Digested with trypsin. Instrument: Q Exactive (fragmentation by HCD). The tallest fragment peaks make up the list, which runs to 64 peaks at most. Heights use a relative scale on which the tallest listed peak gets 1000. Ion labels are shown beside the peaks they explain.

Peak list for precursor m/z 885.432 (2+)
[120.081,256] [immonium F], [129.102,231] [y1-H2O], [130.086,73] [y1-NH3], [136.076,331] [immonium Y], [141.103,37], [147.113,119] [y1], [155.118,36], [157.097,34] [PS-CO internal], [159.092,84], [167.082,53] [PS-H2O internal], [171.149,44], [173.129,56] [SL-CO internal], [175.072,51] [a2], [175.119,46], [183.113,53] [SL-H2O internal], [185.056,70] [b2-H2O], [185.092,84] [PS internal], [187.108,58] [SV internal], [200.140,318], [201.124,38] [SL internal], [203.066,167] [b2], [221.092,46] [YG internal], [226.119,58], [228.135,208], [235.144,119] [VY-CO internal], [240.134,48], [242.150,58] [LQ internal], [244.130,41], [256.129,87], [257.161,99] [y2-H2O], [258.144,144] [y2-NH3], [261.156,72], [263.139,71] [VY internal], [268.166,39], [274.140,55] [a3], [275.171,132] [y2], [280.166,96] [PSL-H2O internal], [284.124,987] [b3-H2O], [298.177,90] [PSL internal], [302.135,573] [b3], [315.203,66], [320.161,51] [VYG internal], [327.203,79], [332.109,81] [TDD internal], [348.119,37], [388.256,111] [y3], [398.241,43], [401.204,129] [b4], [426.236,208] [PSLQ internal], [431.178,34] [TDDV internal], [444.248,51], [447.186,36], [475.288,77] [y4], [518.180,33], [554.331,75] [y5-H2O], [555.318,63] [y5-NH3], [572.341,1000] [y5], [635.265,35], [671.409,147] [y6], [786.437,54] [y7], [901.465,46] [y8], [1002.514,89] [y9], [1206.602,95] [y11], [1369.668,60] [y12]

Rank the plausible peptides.
DSVVYGFTDDVPSLQK
Reliability: very high